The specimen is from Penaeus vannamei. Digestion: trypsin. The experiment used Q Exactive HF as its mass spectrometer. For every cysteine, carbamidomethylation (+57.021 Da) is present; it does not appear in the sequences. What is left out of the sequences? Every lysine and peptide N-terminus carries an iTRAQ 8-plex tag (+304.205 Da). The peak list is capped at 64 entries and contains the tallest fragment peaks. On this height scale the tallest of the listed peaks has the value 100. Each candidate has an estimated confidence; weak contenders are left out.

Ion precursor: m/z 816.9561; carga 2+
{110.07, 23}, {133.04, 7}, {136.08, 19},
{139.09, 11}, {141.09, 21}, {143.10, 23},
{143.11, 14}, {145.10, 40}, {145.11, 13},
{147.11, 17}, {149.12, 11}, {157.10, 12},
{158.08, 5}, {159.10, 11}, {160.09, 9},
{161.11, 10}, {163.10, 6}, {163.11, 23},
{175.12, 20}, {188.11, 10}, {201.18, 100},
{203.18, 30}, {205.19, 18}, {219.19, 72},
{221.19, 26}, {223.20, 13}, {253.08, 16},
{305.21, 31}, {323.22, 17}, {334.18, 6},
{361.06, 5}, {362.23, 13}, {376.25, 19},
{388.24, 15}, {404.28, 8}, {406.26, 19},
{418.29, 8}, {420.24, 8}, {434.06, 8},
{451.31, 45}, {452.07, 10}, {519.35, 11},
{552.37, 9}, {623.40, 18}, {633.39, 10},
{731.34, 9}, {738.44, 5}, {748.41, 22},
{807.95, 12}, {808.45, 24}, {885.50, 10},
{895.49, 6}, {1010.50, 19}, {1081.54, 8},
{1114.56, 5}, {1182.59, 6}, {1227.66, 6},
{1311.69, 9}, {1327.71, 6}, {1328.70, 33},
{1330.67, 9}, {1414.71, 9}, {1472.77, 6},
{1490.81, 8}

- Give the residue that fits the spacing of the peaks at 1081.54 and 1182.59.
  A difference of 101.05 is observed; it matches threonine (T), residue mass 101.05.

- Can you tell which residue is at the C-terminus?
  K, that is, lysine.

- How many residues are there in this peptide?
  The peptide is 9 residues long.

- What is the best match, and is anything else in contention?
  TLNDFDATK
Reliability: secure

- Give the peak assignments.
  451.31 (y1), 808.45 (precursor-NH3++), 748.41 (b4), 406.26 (b1), 1010.50 (b6), 623.40 (y3), 807.95 (precursor-H2O++), 519.35 (b2), 633.39 (b3), 885.50 (y5), 552.37 (y2), 1081.54 (b7), 1182.59 (b8), 895.49 (b5), 1227.66 (y8), 1114.56 (y7), 738.44 (y4)

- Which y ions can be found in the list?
  y1, y2, y3, y4, y5, y7 and y8.

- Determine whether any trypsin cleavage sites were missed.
  None were missed.

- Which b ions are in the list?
  b1, b2, b3, b4, b5, b6, b7 and b8.

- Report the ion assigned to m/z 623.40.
  The ion at m/z 623.40 is y3, corresponding to the last 3 residues (ATK), charge 1+.